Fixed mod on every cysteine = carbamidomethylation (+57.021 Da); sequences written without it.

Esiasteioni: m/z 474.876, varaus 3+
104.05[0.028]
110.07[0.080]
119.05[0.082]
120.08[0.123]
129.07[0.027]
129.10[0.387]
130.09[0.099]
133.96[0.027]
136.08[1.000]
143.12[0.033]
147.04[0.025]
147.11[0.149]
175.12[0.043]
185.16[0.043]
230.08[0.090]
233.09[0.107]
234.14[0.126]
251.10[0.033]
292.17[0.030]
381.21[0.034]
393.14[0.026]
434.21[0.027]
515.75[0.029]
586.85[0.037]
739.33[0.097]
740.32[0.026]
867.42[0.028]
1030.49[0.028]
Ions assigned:
120.08  imm F
129.10  y1-18
130.09  y1-17
136.08  imm Y
147.11  y1
230.08  internal ND
234.14  y2
292.17  internal YK
381.21  y3
393.14  b3
434.21  y7(2+)
515.75  y8(2+)
739.33  y6
867.42  y7
1030.49  y8
Potential peptides:
  YNDYKNDEFSK (confidence 0.99)
Explained intensity: 79%
Bond coverage: 6 of 10
Protein match: Putative phospholipase B-like 2 (F09B12.3, O62146)
Location: 469-479
Species: Caenorhabditis elegans

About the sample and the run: The sample was prepared from Caenorhabditis elegans. The sample: material: whole animals, neuronal proteins labelled by TurboID; genotype: pkc-1(nj3) loss of function; pan-neuronal TurboID; time: young adult; extract: streptavidin-enriched proteins, total peptides. Digested with trypsin. For these measurements the instrument was Q Exactive HF and fragmentation was done by HCD.